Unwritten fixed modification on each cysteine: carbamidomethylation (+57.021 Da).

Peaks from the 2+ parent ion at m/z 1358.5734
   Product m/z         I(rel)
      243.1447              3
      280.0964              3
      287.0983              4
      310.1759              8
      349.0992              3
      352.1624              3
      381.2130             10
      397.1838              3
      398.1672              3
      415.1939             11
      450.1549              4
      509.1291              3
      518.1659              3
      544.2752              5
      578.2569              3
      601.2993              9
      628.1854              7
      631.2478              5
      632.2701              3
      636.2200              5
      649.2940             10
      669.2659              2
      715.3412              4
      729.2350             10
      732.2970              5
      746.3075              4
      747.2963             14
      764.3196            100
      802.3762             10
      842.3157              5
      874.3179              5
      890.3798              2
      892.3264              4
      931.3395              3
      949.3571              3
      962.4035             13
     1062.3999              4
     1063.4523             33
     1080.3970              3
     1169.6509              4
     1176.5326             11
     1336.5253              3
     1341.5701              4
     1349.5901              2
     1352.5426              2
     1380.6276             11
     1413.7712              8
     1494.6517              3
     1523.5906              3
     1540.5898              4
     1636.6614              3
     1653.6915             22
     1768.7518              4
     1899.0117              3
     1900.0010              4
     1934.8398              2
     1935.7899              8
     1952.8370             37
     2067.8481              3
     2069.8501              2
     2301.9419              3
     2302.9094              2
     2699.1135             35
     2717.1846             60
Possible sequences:
* KNGDYADPSNCNGFITCSNGYAYK (confidence 99%)
Mods: only the fixed ones
Formula: C115H166N32O41S2
Protein: Chitin-binding type-2 domain-containing protein (NEMVEDRAFT_v1g180912, A7RQV4)
Location: 324-347
Taxon: Nematostella vectensis
Precursor neutral mass: 2715.132 Da
Annotated peaks:
310.1759 → y2
381.2130 → y3
544.2752 → y4
601.2993 → y5
715.3412 → y6
802.3762 → y7
962.4035 → y8
1063.4523 → y9
1176.5326 → y10
1380.6276 → y12
1494.6517 → y13
1768.7518 → y15
1952.8370 → y17
2067.8481 → y18
2301.9419 → y20
243.1447 → b2
415.1939 → b4
578.2569 → b5
649.2940 → b6
764.3196 → b7
1336.5253 → b12
1540.5898 → b14
1653.6915 → b15
1934.8398 → y17-H2O
1935.7899 → y17-NH3
397.1838 → b4-H2O
398.1672 → b4-NH3
632.2701 → b6-NH3
746.3075 → b7-H2O
747.2963 → b7-NH3
1523.5906 → b14-NH3
1636.6614 → b15-NH3
287.0983 → NGD internal

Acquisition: Taxonomy: Nematostella vectensis. Digest: trypsin. Instrument of acquisition: Q Exactive. Fragments with a clear isotope pattern were recalculated as singly charged ions.